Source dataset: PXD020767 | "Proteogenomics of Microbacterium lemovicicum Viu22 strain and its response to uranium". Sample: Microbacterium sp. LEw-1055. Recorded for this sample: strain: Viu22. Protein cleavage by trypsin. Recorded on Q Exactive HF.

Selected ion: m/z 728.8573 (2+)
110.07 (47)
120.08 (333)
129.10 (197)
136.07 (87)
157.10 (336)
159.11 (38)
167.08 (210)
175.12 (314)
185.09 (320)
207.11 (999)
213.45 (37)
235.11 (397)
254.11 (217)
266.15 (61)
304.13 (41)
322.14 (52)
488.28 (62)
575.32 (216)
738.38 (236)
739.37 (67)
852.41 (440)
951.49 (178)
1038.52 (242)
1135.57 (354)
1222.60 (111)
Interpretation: AYSPSVNYSALER, probability 45%; SFSPSVNYSALER, probability 45%
Different peptides fit this precursor.
Peak assignments, assuming the first:
ion	m/z
immonium Y	136.07
internal SP-CO	157.10
internal SP-H2O	167.08
y1	175.12
internal SP	185.09
a2	207.11
b2	235.11
b3-H2O	304.13
b3	322.14
y4	488.28
y5	575.32
y6	738.38
y7	852.41
y8	951.49
y9	1038.52
y10	1135.57
y11	1222.60